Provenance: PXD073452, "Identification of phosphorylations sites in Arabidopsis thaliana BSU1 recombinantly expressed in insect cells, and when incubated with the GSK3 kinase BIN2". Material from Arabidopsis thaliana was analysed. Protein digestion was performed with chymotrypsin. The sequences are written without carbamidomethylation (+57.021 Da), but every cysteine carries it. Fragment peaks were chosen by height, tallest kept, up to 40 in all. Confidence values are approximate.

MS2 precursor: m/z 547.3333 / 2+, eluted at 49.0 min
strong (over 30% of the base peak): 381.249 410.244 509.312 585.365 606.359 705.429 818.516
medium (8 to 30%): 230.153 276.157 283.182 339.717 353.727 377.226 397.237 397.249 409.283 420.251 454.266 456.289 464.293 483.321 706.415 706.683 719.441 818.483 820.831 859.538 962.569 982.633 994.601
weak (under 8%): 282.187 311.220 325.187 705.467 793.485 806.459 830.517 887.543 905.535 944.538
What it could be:
1) VPAIQPVLSGL (0.99)
Elemental formula: C51H88N12O14
Theoretical neutral mass: 1092.6543 Da
Mass error: -2.1 ppm
Intensity explained: 68%
Backbone bonds with an ion: 8 of 10
Order taken from the database: P2-I4
Matched peaks: y3 = 276.157, y6 = 585.365, y10 = 994.601, b4 = 381.249, b5 = 509.312, b6 = 606.359, b7 = 705.429, b8 = 818.516, b9 = 905.535, b10 = 962.569, b9-H2O = 887.543, b10-H2O = 944.538, int(QPV) = 325.187, int(PAIQ) = 410.244, int(PVLSG) = 454.266